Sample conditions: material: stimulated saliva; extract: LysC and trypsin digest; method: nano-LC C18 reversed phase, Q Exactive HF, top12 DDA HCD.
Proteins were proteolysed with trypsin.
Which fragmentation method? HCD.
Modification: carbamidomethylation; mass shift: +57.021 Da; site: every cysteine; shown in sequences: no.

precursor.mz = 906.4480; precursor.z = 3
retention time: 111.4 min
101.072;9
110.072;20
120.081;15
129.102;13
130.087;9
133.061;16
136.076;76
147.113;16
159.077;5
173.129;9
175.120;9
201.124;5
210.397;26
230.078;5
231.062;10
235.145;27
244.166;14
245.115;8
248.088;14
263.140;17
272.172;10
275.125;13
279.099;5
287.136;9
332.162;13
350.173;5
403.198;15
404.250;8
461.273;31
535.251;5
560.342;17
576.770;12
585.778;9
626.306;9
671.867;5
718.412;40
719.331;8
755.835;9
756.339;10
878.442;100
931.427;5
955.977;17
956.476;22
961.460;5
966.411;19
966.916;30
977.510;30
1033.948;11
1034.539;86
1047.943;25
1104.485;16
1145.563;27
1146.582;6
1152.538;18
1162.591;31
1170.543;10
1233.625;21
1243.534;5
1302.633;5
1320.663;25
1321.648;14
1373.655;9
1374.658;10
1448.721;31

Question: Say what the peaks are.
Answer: 101.07 -> imm Q, 120.08 -> imm F, 129.10 -> y1-H2O, 130.09 -> y1-NH3, 136.08 -> imm Y, 147.11 -> y1, 159.08 -> internal SA, 173.13 -> internal TV-CO, 201.12 -> internal TV, 235.15 -> a2, 263.14 -> b2, 287.14 -> internal SAQ, 332.16 -> b3-H2O, 350.17 -> b3, 403.20 -> b4-H2O, 404.25 -> y4, 461.27 -> y5, 535.25 -> b5, 560.34 -> y6, 718.41 -> y8, 878.44 -> y9, 977.51 -> y10, 1034.54 -> y11, 1145.56 -> y12-NH3, 1152.54 -> b11-H2O, 1162.59 -> y12, 1170.54 -> b11, 1233.63 -> y13, 1320.66 -> y14, 1448.72 -> y16

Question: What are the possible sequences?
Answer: VYSANGFTTQTVGASAQGVCGTVGSGIK
Reliability: confident, 99%
Lower-ranked matches: none found

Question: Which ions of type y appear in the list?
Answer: y1, y4, y5, y6, y8, y9, y10, y11, y12, y13, y14 and y16.